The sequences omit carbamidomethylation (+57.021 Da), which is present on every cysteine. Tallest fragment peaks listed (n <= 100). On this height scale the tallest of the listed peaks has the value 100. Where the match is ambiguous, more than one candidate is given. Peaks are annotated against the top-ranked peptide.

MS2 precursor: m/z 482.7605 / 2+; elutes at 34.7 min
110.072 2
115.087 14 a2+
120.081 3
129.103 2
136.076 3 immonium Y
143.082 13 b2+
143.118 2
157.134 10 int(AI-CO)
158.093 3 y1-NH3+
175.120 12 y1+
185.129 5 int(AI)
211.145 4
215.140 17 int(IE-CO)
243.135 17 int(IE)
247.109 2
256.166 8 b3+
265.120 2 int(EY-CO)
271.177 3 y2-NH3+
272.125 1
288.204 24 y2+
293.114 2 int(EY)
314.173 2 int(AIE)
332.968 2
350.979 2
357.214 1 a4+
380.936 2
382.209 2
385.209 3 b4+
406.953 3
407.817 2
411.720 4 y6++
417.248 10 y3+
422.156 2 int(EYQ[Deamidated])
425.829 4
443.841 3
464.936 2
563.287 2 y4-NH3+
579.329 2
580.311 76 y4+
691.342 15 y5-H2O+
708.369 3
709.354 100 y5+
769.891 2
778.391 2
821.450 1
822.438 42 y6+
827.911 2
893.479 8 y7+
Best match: AAIEYQ[Deamidated]LR [near certain, 99%]
Modified residues: deamidation on Q6; Theoretical neutral mass: 963.5025 Da; Precursor error: +4.0 ppm; Neutral mass: 963.506 Da; Order not fixed by the main ion series: none

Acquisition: The sample was obtained from Homo sapiens. Cleavage enzyme: trypsin. The fragmentation method was HCD.